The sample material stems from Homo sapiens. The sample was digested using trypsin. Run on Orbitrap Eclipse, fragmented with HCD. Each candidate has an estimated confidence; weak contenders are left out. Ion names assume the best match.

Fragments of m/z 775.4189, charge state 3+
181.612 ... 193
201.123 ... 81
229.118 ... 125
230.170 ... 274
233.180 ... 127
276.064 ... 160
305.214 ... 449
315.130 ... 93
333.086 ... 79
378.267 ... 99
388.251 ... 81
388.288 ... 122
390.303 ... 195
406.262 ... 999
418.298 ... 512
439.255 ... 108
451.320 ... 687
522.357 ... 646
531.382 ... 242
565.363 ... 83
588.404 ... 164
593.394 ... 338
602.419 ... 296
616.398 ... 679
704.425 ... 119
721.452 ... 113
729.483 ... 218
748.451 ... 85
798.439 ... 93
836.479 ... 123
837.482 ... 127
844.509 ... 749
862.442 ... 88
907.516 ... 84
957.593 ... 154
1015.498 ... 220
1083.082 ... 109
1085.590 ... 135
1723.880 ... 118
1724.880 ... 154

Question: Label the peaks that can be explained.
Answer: 451.320: y(1), 522.357: y(2), 593.394: y(3), 721.452: y(4), 836.479: y(5), 907.516: y(6), 406.262: b(1), 616.398: b(3), 729.483: b(4), 844.509: b(5), 957.593: b(6), 704.425: y(4)-17, 378.267: a(1), 588.404: a(3), 201.123: int. ID-28, 229.118: int. ID, 276.064: int. C[+57.0215]D, 315.130: int. QAD, 333.086: int. C[+57.0215]DG, 439.255: int. PLID, 305.214: intact tag, 837.482: y(5) M+1

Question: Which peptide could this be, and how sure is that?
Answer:
1. [+304.2071]-TPLIDLC[+57.0215]DGQADQAAK[+304.2071] (99%)

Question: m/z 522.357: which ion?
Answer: That's y(2) at m/z 522.357, in other words the last 2 residues (AK), charge 1+.